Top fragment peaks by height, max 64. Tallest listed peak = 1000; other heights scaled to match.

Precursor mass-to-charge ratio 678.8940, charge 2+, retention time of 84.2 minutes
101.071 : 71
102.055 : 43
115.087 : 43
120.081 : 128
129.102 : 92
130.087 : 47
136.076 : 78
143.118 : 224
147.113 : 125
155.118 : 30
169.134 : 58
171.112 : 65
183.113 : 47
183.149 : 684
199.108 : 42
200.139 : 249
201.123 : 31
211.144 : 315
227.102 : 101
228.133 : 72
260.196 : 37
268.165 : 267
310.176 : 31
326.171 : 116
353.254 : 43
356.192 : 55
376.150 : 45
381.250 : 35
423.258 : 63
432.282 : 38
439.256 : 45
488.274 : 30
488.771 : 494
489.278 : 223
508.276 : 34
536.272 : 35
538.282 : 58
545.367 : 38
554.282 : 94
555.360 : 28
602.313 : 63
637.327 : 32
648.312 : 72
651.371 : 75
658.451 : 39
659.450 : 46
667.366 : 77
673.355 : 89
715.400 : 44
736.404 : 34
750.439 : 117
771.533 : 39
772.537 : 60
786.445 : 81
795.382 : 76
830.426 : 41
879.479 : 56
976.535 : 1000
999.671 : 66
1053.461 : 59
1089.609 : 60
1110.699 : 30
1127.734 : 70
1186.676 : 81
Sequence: GLPLPEVLDLYK
Estimated confidence: 99%
Mods: none
Chemical formula: C65H105N13O18
Matched intensity: 50%
Backbone bonds with an ion: 10 of 11
Neutral mass: 1355.773 Da
Order not fixed by the main ion series: G1-L2
Labelled peaks: immonium E = 102.055 | y1-H2O+ = 129.102 | y1-NH3+ = 130.087 | immonium Y = 136.076 | a2+ = 143.118 | y1+ = 147.113 | b2+ = 171.112 | internal PE-CO = 199.108 | internal PE = 227.102 | b3+ = 268.165 | y2+ = 310.176 | a4+ = 353.254 | b4+ = 381.250 | y3+ = 423.258 | internal LPEV = 439.256 | y8++ = 488.771 | y4+ = 538.282 | internal PEVLD = 554.282 | y5+ = 651.371 | internal PEVLDL = 667.366 | y6+ = 750.439 | y7+ = 879.479 | y8+ = 976.535 | y9+ = 1089.609 | y10+ = 1186.676
Likely interfering peptide: IPDYIIAPVEEFC[Carbamidomethyl]NNIK (3+), giving b2+ = 211.144 | y2+ = 260.196 | b3+ = 326.171 | b5+ = 602.313 | y5+ = 648.312 | b6+ = 715.400 | y6+ = 795.382 | y8+ = 1053.461

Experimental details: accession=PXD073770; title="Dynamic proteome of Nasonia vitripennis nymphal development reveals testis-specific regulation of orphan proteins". The sample derives from Nasonia vitripennis. The protease here was trypsin. For these measurements the instrument was Q Exactive HF.